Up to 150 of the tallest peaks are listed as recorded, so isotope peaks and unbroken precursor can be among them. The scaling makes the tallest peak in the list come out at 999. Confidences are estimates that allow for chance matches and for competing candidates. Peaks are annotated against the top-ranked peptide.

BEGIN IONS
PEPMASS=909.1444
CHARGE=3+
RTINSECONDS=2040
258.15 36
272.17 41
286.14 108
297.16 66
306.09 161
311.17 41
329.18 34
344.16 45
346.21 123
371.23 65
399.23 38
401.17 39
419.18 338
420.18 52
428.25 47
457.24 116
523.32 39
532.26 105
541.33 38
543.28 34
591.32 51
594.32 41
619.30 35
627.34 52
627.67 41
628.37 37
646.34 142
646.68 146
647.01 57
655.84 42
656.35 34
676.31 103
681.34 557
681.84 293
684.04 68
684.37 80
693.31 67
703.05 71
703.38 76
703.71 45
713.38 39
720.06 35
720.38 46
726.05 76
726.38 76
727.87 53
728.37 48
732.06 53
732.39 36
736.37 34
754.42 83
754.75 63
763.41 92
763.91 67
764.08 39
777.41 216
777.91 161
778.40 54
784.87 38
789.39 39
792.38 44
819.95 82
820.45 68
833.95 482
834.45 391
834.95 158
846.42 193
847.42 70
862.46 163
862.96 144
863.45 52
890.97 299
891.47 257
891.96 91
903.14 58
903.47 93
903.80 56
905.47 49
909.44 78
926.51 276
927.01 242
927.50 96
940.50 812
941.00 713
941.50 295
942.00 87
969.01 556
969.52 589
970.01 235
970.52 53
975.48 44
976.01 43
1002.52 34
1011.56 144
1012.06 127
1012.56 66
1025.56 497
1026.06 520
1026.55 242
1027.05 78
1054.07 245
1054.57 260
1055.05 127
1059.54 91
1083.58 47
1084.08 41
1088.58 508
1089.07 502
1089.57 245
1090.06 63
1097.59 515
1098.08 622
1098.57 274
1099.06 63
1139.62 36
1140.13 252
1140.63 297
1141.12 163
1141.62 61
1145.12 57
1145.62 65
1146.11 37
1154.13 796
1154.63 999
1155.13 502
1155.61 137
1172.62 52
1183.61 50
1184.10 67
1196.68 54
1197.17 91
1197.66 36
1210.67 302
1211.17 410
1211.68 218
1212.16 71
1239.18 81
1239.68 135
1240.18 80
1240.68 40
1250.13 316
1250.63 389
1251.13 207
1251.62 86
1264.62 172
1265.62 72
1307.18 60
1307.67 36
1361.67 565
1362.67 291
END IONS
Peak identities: y3 +GDD 306.09, y4 +L 419.18, y5 +L 532.26, y6 +S 619.30, y7 +G 676.31, y8 +L 789.39, y9 +G 846.42, y11 +GV 1002.52, y12 +G 1059.54, y13 +L 1172.62, y27 2+ 1250.13, b6 628.37, b12 2+ 591.32, b13 2+ +E 655.84, b15 2+ +GS 727.87, b16 2+ +V 777.41, b17 2+ +L 833.95, b18 2+ +G 862.46, b19 2+ +G 890.97, b20 2+ +V 940.50, b21 2+ +G 969.01, b22 2+ +L 1025.56, b23 2+ +G 1054.07, b24 2+ +S 1097.59, b25 2+ +L 1154.13, b26 2+ +L 1210.67, b27 2+ +G 1239.18, y4-H2O 401.17, b24-H2O 2+ 1088.58, b25-H2O 2+ 1145.12, p-H2O 3+ 903.14, int(LGS) 258.15, int(LGD) 286.14, int(LGSL) 371.23, int(LLGD) 399.23, y4 M+1 420.18, b13 2+ M+1 656.35, b15 2+ M+1 728.37, b16 2+ M+1 777.91, b17 2+ M+1 834.45, b17 2+ M+2 834.95, y9 M+1 847.42, b18 2+ M+1 862.96, b18 2+ M+2 863.45, b19 2+ M+1 891.47, p-H2O 3+ M+1 903.47, p-H2O 3+ M+2 903.80, b20 2+ M+1 941.00, b20 2+ M+2 941.50, b20 2+ M+3 942.00, b21 2+ M+1 969.52, b21 2+ M+2 970.01, b21 2+ M+3 970.52, b22 2+ M+1 1026.06, b22 2+ M+2 1026.55, b22 2+ M+3 1027.05, b23 2+ M+1 1054.57, b24 2+ M+1 1098.08, b25-H2O 2+ M+1 1145.62, b25 2+ M+1 1154.63, b25 2+ M+2 1155.13, b26 2+ M+1 1211.17, b26 2+ M+2 1211.68, b27 2+ M+1 1239.68, b27 2+ M+2 1240.18, b27 2+ M+3 1240.68, y27 2+ M+1 1250.63, y27 2+ M+2 1251.13
Sequence: ILSASRPGGARDEGSVLGGVGLGSLLGDD
Certainty: 0.99
Backbone bonds with an ion: 17 of 28 | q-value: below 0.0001 | Source protein: TIGR00266 family protein (MXAN_0412, Q1DF90) | Position in protein: 237-265 | Protein's organism: Myxococcus xanthus | Measured neutral mass: 2724.411 Da
Probably mixed in: ITNQPPFDLVNC[+57.0215]FPR/2 at m/z 909.45, with y2 272.17, b3 329.18, b4 457.24, y5 693.31, y6 792.38, y7 905.47, y10 1264.62, y11 1361.67

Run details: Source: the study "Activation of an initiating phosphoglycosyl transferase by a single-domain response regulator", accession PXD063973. Taxon: Myxococcus xanthus DK 1622. Sample conditions: strain: DK1622 background; material: cells. Digestion: trypsin. Instrument = Orbitrap Exploris 480; fragmentation = HCD.